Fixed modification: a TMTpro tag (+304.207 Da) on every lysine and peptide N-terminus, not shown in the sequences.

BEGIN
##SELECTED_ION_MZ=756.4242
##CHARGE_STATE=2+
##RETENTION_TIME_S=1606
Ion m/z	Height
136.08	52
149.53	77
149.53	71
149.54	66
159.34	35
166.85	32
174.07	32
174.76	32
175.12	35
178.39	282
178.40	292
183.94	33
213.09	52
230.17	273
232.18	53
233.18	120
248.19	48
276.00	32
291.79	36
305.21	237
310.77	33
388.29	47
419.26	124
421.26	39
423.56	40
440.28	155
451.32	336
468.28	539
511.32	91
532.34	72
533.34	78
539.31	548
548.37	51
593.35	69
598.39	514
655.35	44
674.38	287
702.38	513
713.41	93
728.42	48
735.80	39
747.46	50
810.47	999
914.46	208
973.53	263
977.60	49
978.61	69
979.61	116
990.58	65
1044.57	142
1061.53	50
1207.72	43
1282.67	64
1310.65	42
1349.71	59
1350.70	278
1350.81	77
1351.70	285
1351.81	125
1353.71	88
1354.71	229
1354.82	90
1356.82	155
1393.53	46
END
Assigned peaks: 451.32 y1 +K | 598.39 y2 +F | 713.41 y3 +D | 810.47 y4 +P | 973.53 y5 +Y | 1044.57 y6 +A | 468.28 b1 +Y | 539.31 b2 +A | 702.38 b3 +Y | 914.46 b5 +PD | 1061.53 b6 +F | 440.28 a1 | 511.32 a2 | 674.38 a3 | 213.09 internal PD | 136.08 imm(Y) | 305.21 whole tag
Peptide call: YAYPDFK
Probability: 99%
PTMs: only the fixed ones
Formula: C61[13C]14H108N10[15N]4O18
Explained intensity: 55%
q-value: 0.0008
Protein match: Serine/threonine-protein kinase RIO2 (RIO2, P40160)
Residues: 306-312
Organism: Saccharomyces cerevisiae

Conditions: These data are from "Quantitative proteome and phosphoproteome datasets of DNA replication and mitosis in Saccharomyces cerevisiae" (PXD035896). The sample under study is from Saccharomyces cerevisiae. Recorded for this sample: strain: W303; material: cells; genotype: wild type; medium: YEPD (yeast extract, peptone, glucose); method: TMT isobaric labelling. The sample was digested using trypsin. Peptide fragmentation: HCD.